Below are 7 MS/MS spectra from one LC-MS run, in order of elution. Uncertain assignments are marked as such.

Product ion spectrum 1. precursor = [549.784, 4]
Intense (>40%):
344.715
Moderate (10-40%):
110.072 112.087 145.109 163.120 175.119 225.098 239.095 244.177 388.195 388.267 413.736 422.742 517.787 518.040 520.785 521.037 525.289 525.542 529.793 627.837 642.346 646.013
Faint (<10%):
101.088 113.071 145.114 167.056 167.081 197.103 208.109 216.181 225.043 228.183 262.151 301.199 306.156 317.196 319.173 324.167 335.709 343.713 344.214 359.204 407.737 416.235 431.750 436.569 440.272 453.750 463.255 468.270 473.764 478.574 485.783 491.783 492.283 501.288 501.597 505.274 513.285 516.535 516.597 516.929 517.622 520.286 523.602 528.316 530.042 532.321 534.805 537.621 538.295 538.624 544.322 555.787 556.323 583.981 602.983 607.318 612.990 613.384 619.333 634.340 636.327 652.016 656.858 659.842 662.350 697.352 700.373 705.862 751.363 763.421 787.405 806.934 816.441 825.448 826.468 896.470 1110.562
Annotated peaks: {"y1 +R": 175.119, "y2 +S": 262.151, "y3 +G": 319.173, "y5^2 +PK(itraq4)": 344.715, "b1 +(itraq4)-V": 244.177, "b3 +SH": 468.270, "b8^2": 534.805, "b10^2 +AD": 627.837, "y5-18^2": 335.709, "y7-98^2": 422.742, "b11-18^2": 662.350, "b12-98^2": 705.862, "a1": 216.181, "a3": 440.272, "parent-98^4": 525.289, "PK(itraq4)AD internal": 556.323, "Imm-H": 110.072, "Imm-R-17": 112.087, "whole tag": 145.109, "parent-98^4 13C": 525.542}
Possible identities:
1. (itraq4)-VSHSSGPK(itraq4)ADSS(ph)PK(itraq4)GSR (confidence 75%)
2. (itraq4)-VSHSSGPK(itraq4)ADS(ph)SPK(itraq4)GSR (confidence 25%)
Too few site-determining ions to place the modification firmly.
Species: Mus musculus

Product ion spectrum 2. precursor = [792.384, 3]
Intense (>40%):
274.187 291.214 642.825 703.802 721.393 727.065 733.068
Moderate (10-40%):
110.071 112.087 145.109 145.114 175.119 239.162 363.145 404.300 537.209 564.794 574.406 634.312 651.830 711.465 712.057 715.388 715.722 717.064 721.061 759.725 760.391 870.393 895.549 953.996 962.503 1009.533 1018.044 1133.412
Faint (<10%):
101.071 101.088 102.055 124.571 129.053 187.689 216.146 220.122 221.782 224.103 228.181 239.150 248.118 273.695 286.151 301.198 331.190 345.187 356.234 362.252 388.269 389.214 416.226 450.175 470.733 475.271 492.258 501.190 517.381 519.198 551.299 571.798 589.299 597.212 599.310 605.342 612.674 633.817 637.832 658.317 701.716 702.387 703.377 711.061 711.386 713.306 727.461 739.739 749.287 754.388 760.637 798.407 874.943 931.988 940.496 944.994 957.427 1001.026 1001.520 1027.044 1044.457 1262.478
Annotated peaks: {"y1 +K(itraq4)": 291.214, "y2 +L": 404.300, "y3 +L": 517.381, "y4 +G": 574.406, "y5 +H": 711.465, "y5^2": 356.234, "y7 +PS": 895.549, "b1 +(itraq4)-A": 216.146, "b2 +E": 345.187, "b3 +A": 416.226, "y1-17": 274.187, "b9-98^2": 564.794, "parent-98^3": 759.725, "PSHGL internal": 492.258, "PSHGLL internal": 605.342, "Imm-E": 102.055, "Imm-H": 110.071, "Imm-R-17": 112.087, "whole tag": 145.109}
Possible identities:
1. (itraq4)-AEAT(ph)TRSRESS(ph)PSHGLLK(itraq4) (confidence 25%)
2. (itraq4)-AEATT(ph)RSRESS(ph)PSHGLLK(itraq4) (confidence 10%)
3. (itraq4)-AEATTRS(ph)RESS(ph)PSHGLLK(itraq4) (confidence 10%)
4. (itraq4)-AEAT(ph)TRSRES(ph)SPSHGLLK(itraq4) (confidence 10%)
Too few site-determining ions to place the modification firmly.

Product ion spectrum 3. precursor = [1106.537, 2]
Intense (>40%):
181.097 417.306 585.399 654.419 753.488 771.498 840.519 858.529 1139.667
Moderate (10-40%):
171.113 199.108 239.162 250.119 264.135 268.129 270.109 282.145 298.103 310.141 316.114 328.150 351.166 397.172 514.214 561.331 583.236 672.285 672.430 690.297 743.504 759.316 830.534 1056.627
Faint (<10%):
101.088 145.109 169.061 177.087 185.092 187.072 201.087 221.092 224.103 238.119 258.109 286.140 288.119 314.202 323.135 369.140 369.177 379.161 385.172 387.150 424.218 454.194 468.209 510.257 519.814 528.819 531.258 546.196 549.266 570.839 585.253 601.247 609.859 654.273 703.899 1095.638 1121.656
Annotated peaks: {"y2 +AS": 177.087, "y7": 690.297, "b1 +(itraq4)-K(itraq4)": 417.306, "b3 +PA": 585.399, "b4 +S": 672.430, "b5 +V": 771.498, "b6 +S": 858.529, "b8 +PT": 1056.627, "y3-18": 288.119, "y7-18": 672.285, "y8-98": 759.316, "b4-18": 654.419, "b5-18": 753.488, "b6-18": 840.519, "b9-18": 1139.667, "a5": 743.504, "a6": 830.534, "EG-18 internal": 169.061, "PT-28 internal": 171.113, "PT-18 internal": 181.097, "SP internal": 185.092, "EG internal": 187.072, "PT internal": 199.108, "EA internal": 201.087, "GEA internal": 258.109, "SPT-18 internal": 268.129, "SPT internal": 286.140, "EGE-18 internal": 298.103, "PTE-18 internal": 310.141, "EGE internal": 316.114, "PTE internal": 328.150, "PTEG internal": 385.172, "EGEA internal": 387.150, "PTEGE internal": 514.214, "PTEGEA internal": 585.253, "whole tag": 145.109}
Possible identities:
1. (itraq4)-K(itraq4)PASVSPTTPTS(ph)PTEGEAS (confidence 60%)
2. (itraq4)-K(itraq4)PASVSPTT(ph)PTSPTEGEAS (confidence 30%)
Too few site-determining ions to place the modification firmly.
Species: Mus musculus

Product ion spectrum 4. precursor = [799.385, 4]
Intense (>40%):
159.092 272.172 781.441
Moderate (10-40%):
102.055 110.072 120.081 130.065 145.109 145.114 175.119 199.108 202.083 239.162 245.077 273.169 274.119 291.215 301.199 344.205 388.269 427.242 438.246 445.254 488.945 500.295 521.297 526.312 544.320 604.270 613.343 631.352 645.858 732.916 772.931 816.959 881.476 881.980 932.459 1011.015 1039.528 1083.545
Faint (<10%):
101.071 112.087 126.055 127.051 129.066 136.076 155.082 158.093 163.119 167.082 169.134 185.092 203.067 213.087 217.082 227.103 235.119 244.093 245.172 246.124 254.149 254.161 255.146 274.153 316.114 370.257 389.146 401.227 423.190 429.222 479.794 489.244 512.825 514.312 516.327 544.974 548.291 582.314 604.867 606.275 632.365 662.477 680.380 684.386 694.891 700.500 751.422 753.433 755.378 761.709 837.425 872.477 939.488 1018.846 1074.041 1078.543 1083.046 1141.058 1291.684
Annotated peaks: {"y1 +R": 175.119, "y2 +P": 272.172, "b1 +(itraq4)-Q": 273.169, "b2 +A": 344.205, "b3 +T": 445.254, "b4 +V": 544.320, "b5 +S": 631.352, "b7 +WD": 932.459, "y1-17": 158.093, "y2-18": 254.161, "y2-17": 255.146, "y4-98": 438.246, "y7-98": 755.378, "y10-98^2": 548.291, "y11-98^2": 684.386, "y12-98^2": 732.916, "y13-98^2": 781.441, "y14-98^2": 816.959, "y15-98^2": 881.476, "y18-98^2": 1011.015, "y19-98^2": 1039.528, "y20-98^2": 1083.046, "b3-18": 427.242, "b4-18": 526.312, "b5-18": 613.343, "a1": 245.172, "a4": 516.327, "PG internal": 155.082, "PS-18 internal": 167.082, "PS internal": 185.092, "SGG internal": 202.083, "DS internal": 203.067, "DE-28 internal": 217.082, "DE internal": 245.077, "SW-28 internal": 246.124, "SW internal": 274.119, "DEA internal": 316.114, "PK(itraq4) internal": 370.257, "SWD internal": 389.146, "Imm-Q": 101.071, "Imm-E": 102.055, "Imm-R-17": 112.087, "Imm-Y": 136.076, "Imm-W": 159.092, "whole tag": 145.109, "y15-98^2 13C": 881.980, "y20-98^2 13C": 1083.545}
Possible identities:
1. (itraq4)-QATVSWDSGGSDEAPPK(itraq4)PSRPGYPS(ph)PR (confidence 98%)
Backbone bonds with an ion: 8 of 26
Species: Mus musculus

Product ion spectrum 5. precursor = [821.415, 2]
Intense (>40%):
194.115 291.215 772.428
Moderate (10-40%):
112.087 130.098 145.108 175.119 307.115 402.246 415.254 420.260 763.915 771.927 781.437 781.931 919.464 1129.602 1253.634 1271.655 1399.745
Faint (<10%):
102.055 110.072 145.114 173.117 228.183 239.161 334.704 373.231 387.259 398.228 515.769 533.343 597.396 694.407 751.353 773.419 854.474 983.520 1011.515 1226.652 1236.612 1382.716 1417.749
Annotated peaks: {"y1 +K(itraq4)": 291.215, "y2 +E": 420.260, "y3 +L": 533.343, "b2 +(itraq4)-NR": 415.254, "y2-18": 402.246, "y7-98": 919.464, "y9-98": 1129.602, "b2-17": 398.228, "b5-98": 694.407, "b8-98": 1011.515, "b10-98": 1253.634, "a2": 387.259, "parent-98^2": 772.428, "Imm-E": 102.055, "Imm-R-17": 112.087, "whole tag": 145.108}
Possible identities:
1. (itraq4)-NRPLS(ph)GMELEK(itraq4) (confidence 99%)
Backbone bonds with an ion: 4 of 10
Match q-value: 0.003
Species: Mus musculus

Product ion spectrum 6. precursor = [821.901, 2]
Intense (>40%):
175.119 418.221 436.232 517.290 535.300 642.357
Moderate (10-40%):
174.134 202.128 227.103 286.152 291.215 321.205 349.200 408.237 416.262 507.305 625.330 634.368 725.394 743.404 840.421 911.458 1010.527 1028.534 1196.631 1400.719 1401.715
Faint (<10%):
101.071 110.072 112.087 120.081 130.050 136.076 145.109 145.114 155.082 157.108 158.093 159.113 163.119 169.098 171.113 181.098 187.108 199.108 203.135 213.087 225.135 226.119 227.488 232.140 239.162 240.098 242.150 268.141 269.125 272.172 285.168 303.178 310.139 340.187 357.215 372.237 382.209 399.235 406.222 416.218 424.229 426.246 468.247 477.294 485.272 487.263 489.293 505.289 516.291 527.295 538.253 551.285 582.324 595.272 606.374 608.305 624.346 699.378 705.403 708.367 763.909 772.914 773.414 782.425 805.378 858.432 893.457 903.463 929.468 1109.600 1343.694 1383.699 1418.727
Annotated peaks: {"y1 +R": 175.119, "y2 +Q": 303.178, "y3 +L": 416.262, "y5 +PE": 642.357, "b1 +(itraq4)-G": 202.128, "b2 +F": 349.200, "b3 +S": 436.232, "b4 +V": 535.300, "b5 +V": 634.368, "b6 +A": 705.403, "y1-18": 157.108, "y1-17": 158.093, "y2-18": 285.168, "y2-17": 286.152, "y3-17": 399.235, "y4-18": 527.295, "y5-18": 624.346, "y5-17": 625.330, "y6-98": 725.394, "y7-98": 840.421, "y8-98": 911.458, "y9-98": 1010.527, "y10-98": 1109.600, "y11-98": 1196.631, "y12-98": 1343.694, "b3-18": 418.221, "b4-18": 517.290, "b8-98": 903.463, "a1": 174.134, "a2": 321.205, "a3": 408.237, "a4": 507.305, "a5": 606.374, "parent-98^2": 772.914, "SV-28 internal": 159.113, "SV-18 internal": 169.098, "VA internal": 171.113, "SV internal": 187.108, "PE-28 internal": 199.108, "PE internal": 227.103, "LQ internal": 242.150, "PEL internal": 340.187, "SVVA internal": 357.215, "PELQ internal": 468.247, "Imm-Q": 101.071, "Imm-R-17": 112.087, "Imm-F": 120.081, "whole tag": 145.109, "parent-98^2 13C": 773.414}
Possible identities:
1. (itraq4)-GFSVVADT(ph)PELQR (confidence 99%)
Backbone bonds with an ion: 10 of 12
Species: Mus musculus

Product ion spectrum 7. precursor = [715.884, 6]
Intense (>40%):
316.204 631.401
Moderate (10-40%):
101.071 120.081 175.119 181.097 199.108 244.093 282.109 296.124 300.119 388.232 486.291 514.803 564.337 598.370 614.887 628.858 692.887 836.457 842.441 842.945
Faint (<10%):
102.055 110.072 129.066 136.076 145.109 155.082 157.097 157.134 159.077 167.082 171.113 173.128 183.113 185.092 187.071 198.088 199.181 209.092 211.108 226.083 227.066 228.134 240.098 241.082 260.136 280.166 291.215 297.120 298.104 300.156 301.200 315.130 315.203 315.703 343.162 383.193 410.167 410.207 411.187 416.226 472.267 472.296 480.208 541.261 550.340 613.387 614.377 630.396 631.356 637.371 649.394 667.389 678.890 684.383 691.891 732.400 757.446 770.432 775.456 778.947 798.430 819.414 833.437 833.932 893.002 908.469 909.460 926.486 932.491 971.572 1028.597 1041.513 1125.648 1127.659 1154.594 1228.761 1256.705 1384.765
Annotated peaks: {"y1 +R": 175.119, "y4 +PSK(itraq4)": 631.401, "y4^2": 316.204, "y8": 1228.761, "y8^2": 614.887, "b1 +(itraq4)-D": 260.136, "b3 +GV": 416.226, "b5 +SK(itraq4)": 775.456, "b5^2": 388.232, "b7 +PV": 971.572, "b7^2": 486.291, "b8 +G": 1028.597, "b8^2": 514.803, "b9 +V": 1127.659, "b9^2": 564.337, "b10 +E": 1256.705, "b10^2": 628.858, "b11 +Q": 1384.765, "b11^2": 692.887, "b14^2 +PSD": 842.441, "y4-18": 613.387, "y4-17": 614.377, "y9-98^2": 649.394, "y11-98^2": 778.947, "y11-17^2": 819.414, "y12-98^2": 836.457, "y13-98^2": 893.002, "b5-18": 757.446, "b14-18^2": 833.437, "b14-17^2": 833.932, "b16-18^2": 932.491, "GV internal": 157.097, "DA-28 internal": 159.077, "PS-18 internal": 167.082, "PT-28 internal": 171.113, "PT-18 internal": 181.097, "PS internal": 185.092, "DA internal": 187.071, "PT internal": 199.108, "VQ internal": 228.134, "QD internal": 244.093, "PSD-18 internal": 282.109, "PSD internal": 300.119, "DAL internal": 300.156, "QDA internal": 315.130, "VQD internal": 343.162, "PTVQD internal": 541.261, "PK(itraq4)LD internal": 598.370, "Imm-Q": 101.071, "Imm-E": 102.055, "whole tag": 145.109, "b14^2 13C": 842.945}
Possible identities:
1. (itraq4)-DGVSK(itraq4)PVGVEQPSDPTVQDALLDQMS(ph)PK(itraq4)LDPSK(itraq4)R (confidence 90%)
Backbone bonds with an ion: 12 of 33
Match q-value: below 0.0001
Species: Mus musculus

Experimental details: Organism of origin: Mus musculus. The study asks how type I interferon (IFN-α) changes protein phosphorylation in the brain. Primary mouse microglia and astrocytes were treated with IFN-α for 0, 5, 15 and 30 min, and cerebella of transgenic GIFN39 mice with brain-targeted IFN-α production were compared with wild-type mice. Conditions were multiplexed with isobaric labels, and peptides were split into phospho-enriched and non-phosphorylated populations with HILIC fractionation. Conditions of this sample: material: primary astrocytes; extract: singly phosphorylated peptides; fraction: 2. Proteolytic enzyme: trypsin. Source instrument: Q Exactive.